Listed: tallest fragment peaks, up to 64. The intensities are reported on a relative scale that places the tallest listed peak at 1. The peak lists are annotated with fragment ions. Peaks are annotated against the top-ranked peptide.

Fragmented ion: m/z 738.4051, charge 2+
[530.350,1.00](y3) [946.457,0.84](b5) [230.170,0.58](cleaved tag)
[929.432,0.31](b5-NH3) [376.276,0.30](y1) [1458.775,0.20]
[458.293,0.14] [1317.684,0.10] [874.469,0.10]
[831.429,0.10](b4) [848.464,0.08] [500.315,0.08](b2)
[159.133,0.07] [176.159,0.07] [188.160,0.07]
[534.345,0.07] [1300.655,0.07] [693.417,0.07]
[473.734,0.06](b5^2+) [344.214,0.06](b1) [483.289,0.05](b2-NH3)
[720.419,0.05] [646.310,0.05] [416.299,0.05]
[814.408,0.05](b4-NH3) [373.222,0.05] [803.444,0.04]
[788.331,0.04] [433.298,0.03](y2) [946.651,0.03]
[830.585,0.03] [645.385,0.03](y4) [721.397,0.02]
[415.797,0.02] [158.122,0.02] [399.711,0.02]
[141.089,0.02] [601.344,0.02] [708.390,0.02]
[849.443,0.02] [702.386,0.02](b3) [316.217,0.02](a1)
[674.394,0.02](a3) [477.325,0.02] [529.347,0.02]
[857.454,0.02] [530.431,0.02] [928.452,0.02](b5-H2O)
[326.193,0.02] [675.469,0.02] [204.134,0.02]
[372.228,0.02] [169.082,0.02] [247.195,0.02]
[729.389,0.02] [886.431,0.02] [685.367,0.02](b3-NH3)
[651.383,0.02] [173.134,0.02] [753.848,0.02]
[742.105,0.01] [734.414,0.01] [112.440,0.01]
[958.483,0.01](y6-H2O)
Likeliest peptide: [TMT6plex]-NRW[Oxidation]EDPGK[TMT6plex] (90%)
Modifications: a TMT 6/10/11-plex tag on the N-terminus, oxidation on W3 and a TMT 6/10/11-plex tag on K8; Molecular formula: C59[13C]8H104N16[15N]2O19; Calculated mass: 1474.7934 Da; Mass error: +1.5 ppm; Bonds covered: 7 of 7; Order not shown by the fragments: none

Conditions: The material is from Homo sapiens. Conditions of this sample: material: secretome (cell culture supernatant). The peptides result from digestion with trypsin. Recorded on Q Exactive.